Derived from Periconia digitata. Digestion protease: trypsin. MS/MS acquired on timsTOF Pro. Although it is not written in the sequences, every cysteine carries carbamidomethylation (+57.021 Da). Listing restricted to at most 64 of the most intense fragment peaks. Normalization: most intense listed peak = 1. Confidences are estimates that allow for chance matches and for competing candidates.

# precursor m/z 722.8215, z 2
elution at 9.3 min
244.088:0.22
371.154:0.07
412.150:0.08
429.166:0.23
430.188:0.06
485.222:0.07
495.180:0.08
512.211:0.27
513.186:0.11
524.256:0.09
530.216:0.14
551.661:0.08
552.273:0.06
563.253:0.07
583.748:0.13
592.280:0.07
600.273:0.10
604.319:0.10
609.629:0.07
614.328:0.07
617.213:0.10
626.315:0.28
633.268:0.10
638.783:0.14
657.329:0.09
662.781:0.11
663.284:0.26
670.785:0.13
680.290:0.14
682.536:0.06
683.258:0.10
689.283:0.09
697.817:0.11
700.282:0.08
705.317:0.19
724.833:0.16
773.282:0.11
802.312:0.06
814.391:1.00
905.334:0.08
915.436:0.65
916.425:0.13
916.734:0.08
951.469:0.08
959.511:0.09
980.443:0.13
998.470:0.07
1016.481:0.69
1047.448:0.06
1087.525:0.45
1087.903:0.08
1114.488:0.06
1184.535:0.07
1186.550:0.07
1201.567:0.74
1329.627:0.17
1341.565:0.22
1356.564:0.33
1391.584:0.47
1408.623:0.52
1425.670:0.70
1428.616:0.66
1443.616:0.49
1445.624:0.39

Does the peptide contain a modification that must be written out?
Modifications to report: none.

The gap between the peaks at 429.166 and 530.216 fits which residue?
Delta = 101.050; match: threonine (T) (residue mass 101.048).

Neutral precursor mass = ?
First m/z − 1.00728, then × 2: 1443.628 Da.

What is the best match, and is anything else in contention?
DQNATTTSGTSYAK
Assignment confidence: confident, 99%

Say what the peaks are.
244.09 → b2+
412.15 → b4-NH3+
429.17 → b4+
512.21 → b5-H2O+
513.19 → b5-NH3+
530.22 → b5+
552.27 → y5-NH3+
592.28 → y12-H2O++
626.32 → y6+
802.31 → b8-NH3+
814.39 → y8+
915.44 → y9+
998.47 → y10-H2O+
1016.48 → y10+
1087.53 → y11+
1184.54 → y12-NH3+
1201.57 → y12+
1329.63 → y13+

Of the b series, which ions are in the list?
b2, b4 and b5.